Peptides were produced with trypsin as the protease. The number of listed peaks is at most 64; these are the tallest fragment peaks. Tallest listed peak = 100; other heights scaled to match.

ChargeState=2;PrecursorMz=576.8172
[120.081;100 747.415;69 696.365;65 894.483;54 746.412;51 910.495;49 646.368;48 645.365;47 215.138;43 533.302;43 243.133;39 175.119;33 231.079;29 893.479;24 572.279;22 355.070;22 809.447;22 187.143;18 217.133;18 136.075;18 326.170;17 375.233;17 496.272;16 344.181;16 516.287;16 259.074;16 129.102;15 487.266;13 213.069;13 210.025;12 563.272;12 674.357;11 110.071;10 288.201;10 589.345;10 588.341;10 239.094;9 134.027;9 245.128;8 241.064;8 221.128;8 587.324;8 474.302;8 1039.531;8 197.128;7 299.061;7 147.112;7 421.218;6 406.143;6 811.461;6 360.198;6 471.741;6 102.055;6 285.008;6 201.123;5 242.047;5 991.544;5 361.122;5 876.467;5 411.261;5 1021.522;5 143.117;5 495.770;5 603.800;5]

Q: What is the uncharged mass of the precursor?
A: A neutral mass of 1151.620 Da follows from (m/z − 1.00728) × 2.

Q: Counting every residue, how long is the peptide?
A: Peptide length = 10 residues.

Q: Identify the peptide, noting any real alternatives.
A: LETLYGTSIR (confidence 0.99)

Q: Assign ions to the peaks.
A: 696.365 = y6, 910.495 = y8, 215.138 = a2, 533.302 = y5, 243.133 = b2, 175.119 = y1, 809.447 = y7, 136.075 = immonium Y, 326.170 = b3-H2O, 375.233 = y3, 344.181 = b3, 288.201 = y2, 1039.531 = y9, 102.055 = immonium E, 1021.522 = y9-H2O
Apparently also in the isolation window: RLTGFHETSNINDFSAGVANR (4+), giving 360.198 = y3, 516.287 = y5, 587.324 = y6, 674.357 = y7